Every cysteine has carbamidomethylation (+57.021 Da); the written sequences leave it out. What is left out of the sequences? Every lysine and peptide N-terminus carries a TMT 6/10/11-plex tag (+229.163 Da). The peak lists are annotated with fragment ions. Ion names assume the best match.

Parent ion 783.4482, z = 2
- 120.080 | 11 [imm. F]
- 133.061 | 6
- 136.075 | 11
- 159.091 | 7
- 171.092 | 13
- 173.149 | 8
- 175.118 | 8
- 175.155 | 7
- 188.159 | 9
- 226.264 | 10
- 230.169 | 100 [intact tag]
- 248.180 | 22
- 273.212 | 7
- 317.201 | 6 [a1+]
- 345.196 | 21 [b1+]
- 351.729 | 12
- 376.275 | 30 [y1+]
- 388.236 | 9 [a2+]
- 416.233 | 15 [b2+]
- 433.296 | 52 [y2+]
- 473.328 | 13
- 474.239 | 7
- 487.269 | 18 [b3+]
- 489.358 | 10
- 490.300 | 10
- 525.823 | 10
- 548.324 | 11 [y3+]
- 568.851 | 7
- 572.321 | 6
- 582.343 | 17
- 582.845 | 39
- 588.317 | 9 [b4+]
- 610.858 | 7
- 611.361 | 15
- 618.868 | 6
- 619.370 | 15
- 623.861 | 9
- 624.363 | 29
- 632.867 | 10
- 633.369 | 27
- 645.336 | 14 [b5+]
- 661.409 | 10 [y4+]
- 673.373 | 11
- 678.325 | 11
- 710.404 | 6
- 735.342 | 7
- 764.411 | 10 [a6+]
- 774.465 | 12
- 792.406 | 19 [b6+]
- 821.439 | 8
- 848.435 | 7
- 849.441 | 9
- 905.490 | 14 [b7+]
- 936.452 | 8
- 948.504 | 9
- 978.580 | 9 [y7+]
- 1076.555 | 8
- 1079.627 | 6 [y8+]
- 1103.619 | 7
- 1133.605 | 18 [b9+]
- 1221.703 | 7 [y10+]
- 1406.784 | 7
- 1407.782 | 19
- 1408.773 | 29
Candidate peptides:
#1 DAATGFLLDGK, probability 0.99
Modified residues: only the fixed ones
Elemental formula: C65[13C]8H118N14[15N]2O21
Intensity explained: 43%
Backbone bonds with an ion: 10 of 10
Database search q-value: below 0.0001
Species: Homo sapiens
Neutral mass: 1564.882 Da
Order not fixed by the main ion series: none

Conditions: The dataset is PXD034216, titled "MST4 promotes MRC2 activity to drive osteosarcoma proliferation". Organism(s): Homo sapiens. Experimental condition: strain: SaOS-2; material: osteosarcoma cells; tmt mix: MST4 overexpression and empty vector control, three replicates each. Proteins were cut into peptides with trypsin. Peptides were fragmented with HCD and the spectra were recorded on Orbitrap Fusion.